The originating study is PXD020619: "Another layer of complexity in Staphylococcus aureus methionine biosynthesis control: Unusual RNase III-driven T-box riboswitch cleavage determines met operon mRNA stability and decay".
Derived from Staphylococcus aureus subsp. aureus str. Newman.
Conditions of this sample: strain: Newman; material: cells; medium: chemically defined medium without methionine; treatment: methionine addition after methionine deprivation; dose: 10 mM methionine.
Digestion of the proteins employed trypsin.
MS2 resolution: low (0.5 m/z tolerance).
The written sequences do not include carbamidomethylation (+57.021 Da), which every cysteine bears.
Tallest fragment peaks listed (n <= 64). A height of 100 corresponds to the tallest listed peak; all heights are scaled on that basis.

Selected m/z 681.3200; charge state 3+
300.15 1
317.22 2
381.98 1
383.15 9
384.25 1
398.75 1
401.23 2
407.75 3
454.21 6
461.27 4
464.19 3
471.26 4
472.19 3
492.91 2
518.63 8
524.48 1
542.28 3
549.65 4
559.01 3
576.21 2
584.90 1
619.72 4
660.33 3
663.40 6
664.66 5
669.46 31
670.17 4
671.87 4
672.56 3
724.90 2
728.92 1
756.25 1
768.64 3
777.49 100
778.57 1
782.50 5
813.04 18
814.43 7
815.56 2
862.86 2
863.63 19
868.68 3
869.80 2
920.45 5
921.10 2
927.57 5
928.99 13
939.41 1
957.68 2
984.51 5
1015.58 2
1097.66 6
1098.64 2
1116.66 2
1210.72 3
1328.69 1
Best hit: QGMTAPQCAGIIHTDFER(+10.01)
Probability correct: 99%
Chemical formula: C79[13C]6H134N22[15N]4O28S2 | Backbone bonds with an ion: 10 of 17 | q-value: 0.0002 | Protein: Ribosome-binding ATPase YchF (ychF, A0A0H3K6X1) | Position in protein: 299-316 | Protein's organism: Staphylococcus aureus | Residues whose order the peaks leave open: P6-Q7, C8-A9, G10-I11, H13-D15, F16-R18
Fragment matches:
407.75 y_6++
461.27 y_3+
471.26 b_5-H2O+
518.63 y_13+++
660.33 y_5-NH3+
777.49 y_13++
782.50 b_15-H2O++
813.04 y_14++
814.43 y_6+
815.56 y_6+ iso1
863.63 y_15++
927.57 y_7+
928.99 y_16++
957.68 y_17++
984.51 b_10-H2O+
1097.66 y_9+
1098.64 y_9+ iso1
1210.72 b_12-H2O+
1328.69 y_11+